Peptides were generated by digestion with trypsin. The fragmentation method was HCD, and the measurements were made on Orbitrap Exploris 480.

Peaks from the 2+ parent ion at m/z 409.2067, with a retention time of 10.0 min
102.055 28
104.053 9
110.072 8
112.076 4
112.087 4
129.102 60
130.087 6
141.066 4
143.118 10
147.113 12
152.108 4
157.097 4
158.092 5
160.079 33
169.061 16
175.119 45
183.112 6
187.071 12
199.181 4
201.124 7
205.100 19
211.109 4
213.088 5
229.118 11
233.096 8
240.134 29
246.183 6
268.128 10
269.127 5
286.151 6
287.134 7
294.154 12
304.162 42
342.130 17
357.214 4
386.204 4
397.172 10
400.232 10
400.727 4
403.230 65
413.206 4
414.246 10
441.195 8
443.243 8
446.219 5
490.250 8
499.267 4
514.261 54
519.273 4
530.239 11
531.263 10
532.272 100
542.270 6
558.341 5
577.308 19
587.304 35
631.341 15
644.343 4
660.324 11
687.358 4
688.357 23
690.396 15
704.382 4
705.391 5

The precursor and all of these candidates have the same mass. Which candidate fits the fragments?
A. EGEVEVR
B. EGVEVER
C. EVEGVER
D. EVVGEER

B, namely EGVEVER. Matches among the b and y ions: 5 for A, 7 for B, 5 for C and 4 for D.

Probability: 99%
What each peak is:
102.055	a_1
112.087	Imm-R-NH3
129.102	int GV-CO
157.097	int GV
158.092	y_1-NH3
169.061	b_2-H2O
175.119	y_1
187.071	b_2
201.124	int VE-CO
211.109	int VE-H2O
229.118	int VE
268.128	b_3-H2O
286.151	y_2-H2O
287.134	y_2-NH3
304.162	y_2
386.204	y_3-NH3
397.172	b_4-H2O
403.230	y_3
514.261	y_4-H2O
532.272	y_4
631.341	y_5
688.357	y_6